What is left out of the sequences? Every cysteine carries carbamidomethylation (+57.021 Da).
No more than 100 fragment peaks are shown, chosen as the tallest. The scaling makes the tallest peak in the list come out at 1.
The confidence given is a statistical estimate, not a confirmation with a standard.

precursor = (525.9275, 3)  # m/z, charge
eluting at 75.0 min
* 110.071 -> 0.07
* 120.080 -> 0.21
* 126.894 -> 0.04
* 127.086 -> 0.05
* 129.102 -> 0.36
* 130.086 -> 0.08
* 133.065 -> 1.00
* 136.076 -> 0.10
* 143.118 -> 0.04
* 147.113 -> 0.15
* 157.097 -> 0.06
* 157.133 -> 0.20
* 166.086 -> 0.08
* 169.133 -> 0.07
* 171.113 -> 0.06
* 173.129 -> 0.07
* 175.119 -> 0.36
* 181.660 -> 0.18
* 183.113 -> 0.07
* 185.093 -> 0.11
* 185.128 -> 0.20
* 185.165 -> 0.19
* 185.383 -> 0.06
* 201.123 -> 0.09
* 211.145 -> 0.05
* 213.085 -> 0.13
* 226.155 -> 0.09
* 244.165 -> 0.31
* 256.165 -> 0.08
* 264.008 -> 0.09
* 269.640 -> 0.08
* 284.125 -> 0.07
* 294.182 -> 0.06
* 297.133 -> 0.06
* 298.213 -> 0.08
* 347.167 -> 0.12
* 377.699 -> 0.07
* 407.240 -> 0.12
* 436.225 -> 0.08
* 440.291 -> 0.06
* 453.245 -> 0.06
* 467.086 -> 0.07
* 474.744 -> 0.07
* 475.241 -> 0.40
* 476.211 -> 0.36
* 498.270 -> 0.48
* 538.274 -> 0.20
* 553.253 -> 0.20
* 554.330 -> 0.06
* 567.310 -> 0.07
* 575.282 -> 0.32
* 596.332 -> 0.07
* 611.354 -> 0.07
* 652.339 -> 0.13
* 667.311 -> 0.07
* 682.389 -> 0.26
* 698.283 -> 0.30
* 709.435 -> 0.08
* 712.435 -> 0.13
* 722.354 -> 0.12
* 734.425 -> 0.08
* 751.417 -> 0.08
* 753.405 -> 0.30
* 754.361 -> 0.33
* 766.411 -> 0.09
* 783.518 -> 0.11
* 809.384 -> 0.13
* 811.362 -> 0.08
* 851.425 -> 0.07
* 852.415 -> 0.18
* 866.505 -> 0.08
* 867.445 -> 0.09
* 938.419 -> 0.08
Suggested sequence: LAEGPVAESFVEGDR, 99%
Calculated mass: 1574.7577 Da
Intensity explained: 21%
Cleavages seen: 9 of 14
Protein match: Broad-specificity linear acyl-CoA dehydrogenase FadE5 (fadE5, O53666)
Position in protein: 48-62
Measured neutral mass: 1574.761 Da
Order not shown by the fragments: L1-A2, E3-V6, G13-D14
Annotated peaks: 175.119 y1 | 347.167 y3 | 476.211 y4 | 575.282 y5 | 722.354 y6 | 809.384 y7 | 938.419 y8 | 185.128 b2 | 567.310 b6 | 157.133 a2 | 284.125 internal-EGP | 120.080 immonium F

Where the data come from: The sample originates from Mycobacterium tuberculosis H37Rv. The proteins were cleaved with trypsin. Instrument used: Orbitrap Eclipse.